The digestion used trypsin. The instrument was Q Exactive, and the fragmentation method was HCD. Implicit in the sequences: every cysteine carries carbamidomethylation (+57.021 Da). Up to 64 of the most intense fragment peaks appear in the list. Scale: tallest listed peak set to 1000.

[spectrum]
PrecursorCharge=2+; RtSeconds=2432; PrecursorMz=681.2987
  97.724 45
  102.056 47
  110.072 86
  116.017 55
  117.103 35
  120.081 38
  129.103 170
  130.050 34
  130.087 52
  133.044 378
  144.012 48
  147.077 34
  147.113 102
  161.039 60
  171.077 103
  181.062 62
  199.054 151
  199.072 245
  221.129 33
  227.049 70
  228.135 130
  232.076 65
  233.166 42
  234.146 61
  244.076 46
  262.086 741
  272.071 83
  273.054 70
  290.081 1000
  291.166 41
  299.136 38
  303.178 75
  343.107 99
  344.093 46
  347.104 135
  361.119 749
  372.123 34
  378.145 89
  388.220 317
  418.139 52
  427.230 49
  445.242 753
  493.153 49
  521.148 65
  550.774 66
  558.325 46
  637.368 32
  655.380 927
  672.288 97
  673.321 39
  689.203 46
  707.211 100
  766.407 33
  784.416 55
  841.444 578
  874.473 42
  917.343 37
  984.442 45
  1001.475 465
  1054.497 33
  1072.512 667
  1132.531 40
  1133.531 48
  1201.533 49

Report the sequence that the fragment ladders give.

Precursor at m/z 681.2987 and 2+, hence neutral mass 1360.583 Da.

y ladder (C-terminus first), start = water + proton (19.018):
y1 147.113: +128.095 = K
y2 234.146: +87.033 = S
y3 291.166: +57.020 = G
y4 388.220: +97.054 = P
y5 445.242: +57.022 = G
y6 558.325: +113.083 = L/I
y7 655.380: +97.055 = P
y8 784.416: +129.036 = E
y9 841.444: +57.028 = G
y10 1001.475: +160.031 = C(+57.02)
y11 1072.512: +71.037 = A
Step from the final y ion to the whole peptide (MH+): 289.08 = a gap consistent with C(+57.02) + E

b series from the N-terminal end, starting value H+ (1.007):
b2 290.081: +289.074 = a gap consistent with C(+57.02) + E
b3 361.119: +71.038 = A
b4 521.148: +160.029 = C(+57.02)
b 707.211: +186.063 = a gap consistent with W, or A + D, or E + G
b 917.343: +210.132 = a gap consistent with L/I + P

Together the steps give (289.074 Da)ACGEPLGPGSK, with each open stretch written as its mass. L = Leu or Ile.

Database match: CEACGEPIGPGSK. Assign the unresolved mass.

The gap of 289.074 is C(cam)E, calculated 289.073.
The whole peptide comes to 1360.575 Da, against 1360.583 measured.

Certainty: 99%
Fragment annotation:
m/z 290.08: b2
m/z 655.38: y7
m/z 445.24: y5
m/z 361.12: b3
m/z 262.09: a2
m/z 1072.51: y11
m/z 841.44: y9
m/z 1001.48: y10
m/z 133.04: a1
m/z 388.22: y4
m/z 129.10: y1-H2O
m/z 347.10: int CGE
m/z 147.11: y1
m/z 707.21: b6
m/z 343.11: b3-H2O
m/z 672.29: p-H2O++
m/z 272.07: b2-H2O
m/z 521.15: b4
m/z 232.08: int AC
m/z 234.15: y2
m/z 784.42: y8
m/z 418.14: int EACG
m/z 130.09: y1-NH3
m/z 493.15: a4
m/z 427.23: y5-H2O
m/z 102.06: imm(E)
m/z 558.33: y6
m/z 689.20: b6-H2O
m/z 984.44: y10-NH3
m/z 291.17: y3
m/z 299.14: int GPGS
m/z 917.34: b8
m/z 766.41: y8-H2O
m/z 1054.50: y11-H2O
m/z 637.37: y7-H2O